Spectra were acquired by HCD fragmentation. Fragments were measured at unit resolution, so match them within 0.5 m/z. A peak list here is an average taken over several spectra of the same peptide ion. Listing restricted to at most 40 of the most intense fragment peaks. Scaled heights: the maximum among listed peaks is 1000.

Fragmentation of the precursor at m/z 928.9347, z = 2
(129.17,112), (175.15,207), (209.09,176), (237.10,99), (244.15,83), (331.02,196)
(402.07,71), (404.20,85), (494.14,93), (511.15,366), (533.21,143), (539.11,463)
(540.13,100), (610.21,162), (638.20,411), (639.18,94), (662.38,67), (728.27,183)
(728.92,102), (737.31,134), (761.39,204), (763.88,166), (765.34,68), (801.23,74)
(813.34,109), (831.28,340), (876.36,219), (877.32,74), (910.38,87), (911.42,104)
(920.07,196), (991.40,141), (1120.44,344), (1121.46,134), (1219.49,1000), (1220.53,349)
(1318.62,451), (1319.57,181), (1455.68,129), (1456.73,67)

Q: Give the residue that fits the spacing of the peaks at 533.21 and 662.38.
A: The gap equals 129.17 and corresponds to glutamate (E), which has a residue mass of 129.04.

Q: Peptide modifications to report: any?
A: No modification to report.

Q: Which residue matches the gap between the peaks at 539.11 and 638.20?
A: Here the gap is 99.09, a match for valine (V) with its residue mass of 99.07.

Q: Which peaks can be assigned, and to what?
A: y1 +R = 175.15, y3 +TK = 404.20, y4 +E = 533.21, y5 +E = 662.38, y6 +V = 761.39, y7 +D = 876.36, y8 +D = 991.40, y9 +E = 1120.44, y10 +V = 1219.49, y11 +V = 1318.62, y12 +H = 1455.68, y12++ = 728.27, y13++ +A = 763.88, b3 +TND = 331.02, b4 +A = 402.07, b5 +H = 539.11, b6 +V = 638.20, b7 +V = 737.31, a5 = 511.15, a6 or y10++ = 610.21, precursor-H2O++ = 920.07, b5 iso1 = 540.13, b6 iso1 = 639.18, y7 iso1 = 877.32, y9 iso1 = 1121.46, y10 iso1 = 1220.53, y11 iso1 = 1319.57, y12 iso1 = 1456.73

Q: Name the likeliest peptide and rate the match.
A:
1. TNDAHVVEDDVEETKR (confidence 99%)